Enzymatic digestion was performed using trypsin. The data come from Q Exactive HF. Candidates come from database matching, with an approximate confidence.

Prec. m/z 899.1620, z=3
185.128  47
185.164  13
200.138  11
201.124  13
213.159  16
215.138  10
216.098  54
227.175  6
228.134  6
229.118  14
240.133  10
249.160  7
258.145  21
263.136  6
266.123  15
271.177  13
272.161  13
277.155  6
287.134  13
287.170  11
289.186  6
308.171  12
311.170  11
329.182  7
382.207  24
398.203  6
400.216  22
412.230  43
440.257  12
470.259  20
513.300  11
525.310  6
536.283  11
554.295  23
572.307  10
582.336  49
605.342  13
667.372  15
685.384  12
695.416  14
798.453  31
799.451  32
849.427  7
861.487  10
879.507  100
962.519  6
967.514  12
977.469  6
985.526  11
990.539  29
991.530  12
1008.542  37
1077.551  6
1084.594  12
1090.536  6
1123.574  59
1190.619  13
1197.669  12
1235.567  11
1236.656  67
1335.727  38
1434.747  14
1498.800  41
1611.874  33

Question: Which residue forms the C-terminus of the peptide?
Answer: Lysine (K)

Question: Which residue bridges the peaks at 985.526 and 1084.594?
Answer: The two peaks differ by 99.068; this matches valine (V), residue mass 99.068.

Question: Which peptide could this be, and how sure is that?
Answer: LASQIGSGLTGVLYVLDEPSIGLHQK (confidence 99%)

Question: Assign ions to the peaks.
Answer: y3 = 412.230, y4 = 525.310, y5 = 582.336, y6 = 695.416, y8 = 879.507, y8++ = 440.257, y9 = 1008.542, y10 = 1123.574, y11 = 1236.656, y12 = 1335.727, y13 = 1498.800, y14 = 1611.874, b2 = 185.128, b3 = 272.161, b4 = 400.216, b5 = 513.300, b11 = 985.526, b12 = 1084.594, b13 = 1197.669, y2-NH3 = 258.145, y8-H2O = 861.487, y9-H2O = 990.539, y9-NH3 = 991.530, b4-H2O = 382.207, b11-H2O = 967.514, internal VL-CO = 185.164, internal SI = 201.124, internal VL = 213.159, internal LT = 215.138, internal SQ = 216.098, internal LD = 229.118, internal LY-CO = 249.160, internal YV = 263.136, internal HQ = 266.123, internal LY = 277.155, internal ASQ = 287.134, internal GLH = 308.171, internal SQI-H2O = 311.170, internal SQI = 329.182, internal PSIGLH = 605.342